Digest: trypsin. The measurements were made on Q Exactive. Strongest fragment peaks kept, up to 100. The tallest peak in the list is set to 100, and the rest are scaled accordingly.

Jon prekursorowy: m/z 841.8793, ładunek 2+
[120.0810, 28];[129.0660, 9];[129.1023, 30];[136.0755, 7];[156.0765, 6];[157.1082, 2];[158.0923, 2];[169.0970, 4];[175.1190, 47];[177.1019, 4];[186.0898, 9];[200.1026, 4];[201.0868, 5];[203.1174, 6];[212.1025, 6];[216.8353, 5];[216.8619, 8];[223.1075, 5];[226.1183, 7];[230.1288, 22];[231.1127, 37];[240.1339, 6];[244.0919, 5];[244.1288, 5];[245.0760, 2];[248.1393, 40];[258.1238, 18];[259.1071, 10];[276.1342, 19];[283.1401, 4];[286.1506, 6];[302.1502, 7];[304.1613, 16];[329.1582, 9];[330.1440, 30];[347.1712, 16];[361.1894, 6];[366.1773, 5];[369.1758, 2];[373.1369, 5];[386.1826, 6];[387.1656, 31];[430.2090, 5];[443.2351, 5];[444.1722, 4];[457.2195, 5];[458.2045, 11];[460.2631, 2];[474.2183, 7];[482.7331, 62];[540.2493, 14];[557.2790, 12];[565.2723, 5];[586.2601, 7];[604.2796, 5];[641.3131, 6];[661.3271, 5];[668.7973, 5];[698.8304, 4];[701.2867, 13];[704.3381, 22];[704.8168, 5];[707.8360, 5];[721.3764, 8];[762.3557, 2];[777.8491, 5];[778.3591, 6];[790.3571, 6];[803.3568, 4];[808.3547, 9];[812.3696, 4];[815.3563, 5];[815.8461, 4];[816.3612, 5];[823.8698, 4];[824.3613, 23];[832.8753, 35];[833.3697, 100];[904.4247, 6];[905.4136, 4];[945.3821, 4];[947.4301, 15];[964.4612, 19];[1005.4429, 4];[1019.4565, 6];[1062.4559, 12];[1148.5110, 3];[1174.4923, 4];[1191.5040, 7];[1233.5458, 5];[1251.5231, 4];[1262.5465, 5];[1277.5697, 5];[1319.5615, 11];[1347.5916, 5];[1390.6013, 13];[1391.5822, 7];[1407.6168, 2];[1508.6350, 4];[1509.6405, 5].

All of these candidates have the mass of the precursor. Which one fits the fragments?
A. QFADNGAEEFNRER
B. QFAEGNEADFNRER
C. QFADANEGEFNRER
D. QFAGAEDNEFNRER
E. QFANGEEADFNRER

QFAGAEDNEFNRER, choice D. Per candidate, the matched b and y ions number 10 for A, 11 for B, 10 for C, 13 for D and 10 for E.

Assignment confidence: 0.99
Fragment assignments: 120.0810 = imm F, 129.0660 = internal AG, 157.1082 = y1-H2O, 158.0923 = y1-NH3, 175.1190 = y1, 200.1026 = internal AGA, 201.0868 = internal AE, 244.0919 = internal NE, 245.0760 = internal ED, 248.1393 = a2, 258.1238 = b2-H2O, 259.1071 = b2-NH3, 276.1342 = b2, 286.1506 = y2-H2O, 304.1613 = y2, 329.1582 = b3-H2O, 330.1440 = b3-NH3, 347.1712 = b3, 373.1369 = internal GAED, 386.1826 = b4-H2O, 387.1656 = b4-NH3, 443.2351 = y3-NH3, 457.2195 = b5-H2O, 458.2045 = b5-NH3, 460.2631 = y3, 474.2183 = y7-NH3++, 482.7331 = y7++, 540.2493 = y8++, 557.2790 = y4-NH3, 586.2601 = b6-H2O, 668.7973 = y11++, 701.2867 = b7-H2O, 721.3764 = y5, 777.8491 = y13++, 832.8753 = parent-H2O++, 833.3697 = parent-NH3++, 947.4301 = y7-NH3, 964.4612 = y7, 1062.4559 = y8-NH3, 1191.5040 = y9-NH3, 1262.5465 = y10-NH3, 1319.5615 = y11-NH3, 1390.6013 = y12-NH3, 1407.6168 = y12, 1508.6350 = b13, 1509.6405 = b13 13C